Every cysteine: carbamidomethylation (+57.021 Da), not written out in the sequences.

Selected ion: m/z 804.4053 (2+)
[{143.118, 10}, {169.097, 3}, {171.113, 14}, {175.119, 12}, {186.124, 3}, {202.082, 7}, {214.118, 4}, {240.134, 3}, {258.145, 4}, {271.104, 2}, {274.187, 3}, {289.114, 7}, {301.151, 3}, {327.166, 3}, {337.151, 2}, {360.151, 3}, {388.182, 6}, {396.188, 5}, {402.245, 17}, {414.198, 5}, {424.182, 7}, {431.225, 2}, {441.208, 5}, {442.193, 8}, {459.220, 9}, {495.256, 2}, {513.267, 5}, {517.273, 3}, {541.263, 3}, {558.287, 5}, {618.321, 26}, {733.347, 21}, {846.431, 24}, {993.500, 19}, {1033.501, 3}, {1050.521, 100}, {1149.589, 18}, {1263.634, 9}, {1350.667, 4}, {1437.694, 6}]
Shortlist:
#1 VASSNVGFIDTDQVR (confidence 0.99)
Modifications: none | Error: +0.6 ppm | Explained intensity: 92% | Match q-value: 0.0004 | Organism: Homo sapiens | Observed mass: 1606.796 Da
Annotated peaks: y9 at 1050.521, y5 at 618.321, y7 at 846.431, y6 at 733.347, y8 at 993.500, y10 at 1149.589, y3 at 402.245, b2 at 171.113, y1 at 175.119, a2 at 143.118, b5 at 459.220, y11 at 1263.634, b5-NH3 at 442.193, internal-SSN at 289.114, internal-SN at 202.082, internal-SSNV at 388.182, y13 at 1437.694, b5-H2O at 441.208, b6 at 558.287, y12 at 1350.667, internal-NV at 214.118, b3 at 258.145, y4 at 517.273, y9-NH3 at 1033.501, internal-ASSN at 360.151, internal-NV-CO at 186.124, internal-SNV at 301.151, b4-H2O at 327.166, y2 at 274.187, b3-H2O at 240.134, b6-NH3 at 541.263, internal-SSN-H2O at 271.104, a5 at 431.225

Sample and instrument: The sample under study is from Homo sapiens. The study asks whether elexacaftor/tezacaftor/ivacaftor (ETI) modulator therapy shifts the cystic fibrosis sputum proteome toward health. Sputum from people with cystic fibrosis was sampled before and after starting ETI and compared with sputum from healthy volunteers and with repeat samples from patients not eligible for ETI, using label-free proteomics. Sample conditions: material: sputum. The digesting enzyme was trypsin. Data acquired on Q Exactive HF.